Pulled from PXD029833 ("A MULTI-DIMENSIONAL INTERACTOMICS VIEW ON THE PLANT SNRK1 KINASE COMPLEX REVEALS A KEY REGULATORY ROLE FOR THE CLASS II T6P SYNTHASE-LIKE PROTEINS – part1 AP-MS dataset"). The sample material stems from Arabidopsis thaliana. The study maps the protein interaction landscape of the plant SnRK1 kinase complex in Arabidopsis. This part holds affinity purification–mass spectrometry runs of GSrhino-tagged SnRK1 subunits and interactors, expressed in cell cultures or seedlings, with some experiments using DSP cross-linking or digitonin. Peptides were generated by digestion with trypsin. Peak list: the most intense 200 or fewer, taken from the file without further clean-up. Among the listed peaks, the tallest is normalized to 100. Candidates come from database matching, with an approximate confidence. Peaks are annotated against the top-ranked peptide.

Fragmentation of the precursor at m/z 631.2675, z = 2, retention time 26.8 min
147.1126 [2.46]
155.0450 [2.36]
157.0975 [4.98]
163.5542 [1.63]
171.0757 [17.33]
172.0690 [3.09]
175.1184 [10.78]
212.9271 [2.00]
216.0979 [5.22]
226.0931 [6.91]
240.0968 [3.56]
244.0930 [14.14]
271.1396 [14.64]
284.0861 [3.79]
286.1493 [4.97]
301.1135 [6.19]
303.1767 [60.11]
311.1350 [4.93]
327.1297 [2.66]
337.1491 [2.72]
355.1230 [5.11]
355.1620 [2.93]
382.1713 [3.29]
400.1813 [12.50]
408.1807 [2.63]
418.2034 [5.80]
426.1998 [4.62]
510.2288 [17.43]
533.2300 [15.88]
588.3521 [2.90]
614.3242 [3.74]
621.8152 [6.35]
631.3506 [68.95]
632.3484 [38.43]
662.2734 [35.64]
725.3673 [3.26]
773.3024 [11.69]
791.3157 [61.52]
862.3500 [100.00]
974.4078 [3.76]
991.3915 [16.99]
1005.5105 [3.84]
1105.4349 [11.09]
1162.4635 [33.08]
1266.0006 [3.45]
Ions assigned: y1 at 175.12 | y2 at 303.18 | y3 at 418.20 | y4 at 533.23 | y5 at 662.27 | y6 at 791.32 | y7 at 862.35 | y8 at 991.39 | y9 at 1105.43 | y10 at 1162.46 | b2 at 157.10 | b3 at 271.14 | b4 at 400.18 | y2-NH3 at 286.15 | y6-H2O at 773.30 | b4-H2O at 382.17 | int(NE-CO) at 216.10 | int(NE) at 244.09 | int(GNE) at 301.11
ID: VGNEAEEDDQR (confident, 99%)
PTMs: none
Precursor error: -1.1 ppm
Cleavages seen: 10 of 10
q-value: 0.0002
Observed mass: 1260.520 Da
Stretches of unproven order: none